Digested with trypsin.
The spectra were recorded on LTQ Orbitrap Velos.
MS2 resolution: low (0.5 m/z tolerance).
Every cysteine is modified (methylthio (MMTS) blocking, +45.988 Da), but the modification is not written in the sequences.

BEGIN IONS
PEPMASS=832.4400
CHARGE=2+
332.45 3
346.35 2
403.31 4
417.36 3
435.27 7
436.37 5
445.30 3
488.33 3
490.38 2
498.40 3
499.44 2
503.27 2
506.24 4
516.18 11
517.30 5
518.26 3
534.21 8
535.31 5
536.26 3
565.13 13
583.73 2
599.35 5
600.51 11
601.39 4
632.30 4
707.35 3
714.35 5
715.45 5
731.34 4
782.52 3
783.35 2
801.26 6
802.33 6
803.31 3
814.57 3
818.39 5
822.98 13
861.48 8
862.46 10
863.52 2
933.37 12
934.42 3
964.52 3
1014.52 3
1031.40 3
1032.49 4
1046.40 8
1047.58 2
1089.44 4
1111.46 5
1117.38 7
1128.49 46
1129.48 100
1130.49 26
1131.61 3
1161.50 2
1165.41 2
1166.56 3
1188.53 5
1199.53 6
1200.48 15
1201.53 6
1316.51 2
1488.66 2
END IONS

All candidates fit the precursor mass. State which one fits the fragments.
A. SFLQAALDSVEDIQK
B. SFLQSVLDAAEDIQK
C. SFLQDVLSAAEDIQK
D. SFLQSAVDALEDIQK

Answer: A
For the b and y ions, the match counts are 12 for A, 8 for B, 9 for C and 8 for D.

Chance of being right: 90%
What each peak is: 503.27 is y4, 632.30 is y5, 801.26 is y7-NH3, 933.37 is y8 or b9, 1014.52 is b10-H2O, 1032.49 is b10, 1046.40 is y9, 1047.58 is y9 iso1, 1161.50 is b11, 1188.53 is y11, 1316.51 is y12